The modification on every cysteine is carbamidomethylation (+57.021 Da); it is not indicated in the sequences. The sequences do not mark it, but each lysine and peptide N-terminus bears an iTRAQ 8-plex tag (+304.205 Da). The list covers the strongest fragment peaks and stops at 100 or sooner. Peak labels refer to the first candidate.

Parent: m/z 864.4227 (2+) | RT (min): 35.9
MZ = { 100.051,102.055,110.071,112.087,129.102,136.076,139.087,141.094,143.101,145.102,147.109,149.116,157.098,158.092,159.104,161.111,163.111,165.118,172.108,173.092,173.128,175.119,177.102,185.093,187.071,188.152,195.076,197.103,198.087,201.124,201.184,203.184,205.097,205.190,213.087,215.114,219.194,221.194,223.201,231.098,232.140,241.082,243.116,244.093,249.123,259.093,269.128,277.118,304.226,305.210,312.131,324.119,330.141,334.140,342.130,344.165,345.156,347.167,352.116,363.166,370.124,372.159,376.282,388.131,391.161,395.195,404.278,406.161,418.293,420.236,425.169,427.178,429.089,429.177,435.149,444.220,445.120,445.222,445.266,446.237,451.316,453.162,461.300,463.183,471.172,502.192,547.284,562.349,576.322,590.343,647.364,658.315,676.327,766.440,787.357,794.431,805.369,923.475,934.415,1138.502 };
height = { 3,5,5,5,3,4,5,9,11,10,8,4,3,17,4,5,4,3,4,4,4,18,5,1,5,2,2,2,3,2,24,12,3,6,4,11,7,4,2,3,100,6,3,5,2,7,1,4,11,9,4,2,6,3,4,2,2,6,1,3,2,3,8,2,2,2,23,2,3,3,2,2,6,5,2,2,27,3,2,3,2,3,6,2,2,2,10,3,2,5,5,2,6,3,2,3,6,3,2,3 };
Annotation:
102.055	imm(E)
112.087	imm(R-NH3)
158.092	y1-NH3
173.128	int. TV-CO
175.119	y1
177.102	int. GF-CO
187.071	int. GE
201.124	int. TV
205.097	int. GF
213.087	int. ET-H2O
215.114	y2-NH3
231.098	int. ET
232.140	y2
241.082	int. EE-H2O
244.093	int. GEG
249.123	int. FE-CO
259.093	int. EE
277.118	int. FE
305.210	whole tag
330.141	y3-NH3
334.140	int. EGF
347.167	y3
370.124	int. EEE-H2O
376.282	a1
388.131	int. EEE
391.161	int. GEGF
404.278	b1
406.161	int. FEE
446.237	y4
461.300	b2
463.183	int. EGFE
547.284	y5
562.349	a3
590.343	b3
647.364	b4
658.315	y6-H2O
676.327	y6
766.440	a5
787.357	y7-H2O
794.431	b5
805.369	y7
923.475	b6
934.415	y8
1138.502	y10
Assignment: VGEGFEEETVDGR
Posterior probability: 99%
Modified residues: only the fixed ones
Chemical formula: C66[13C]7H114N19[15N]O28
Theoretical neutral mass: 1726.8317 Da
Mass error: -0.5 ppm
Explained intensity: 56%
Cleavages seen: 12 of 12
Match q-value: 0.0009
Neutral mass: 1726.831 Da
Order not fixed by the main ion series: none

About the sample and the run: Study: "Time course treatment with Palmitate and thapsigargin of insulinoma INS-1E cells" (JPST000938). The biological source of the sample is Rattus rattus. The sample: material: INS-1E insulinoma cells; strain: INS-1E. The digesting enzyme was trypsin. Recorded with HCD fragmentation (instrument: LTQ Orbitrap Velos).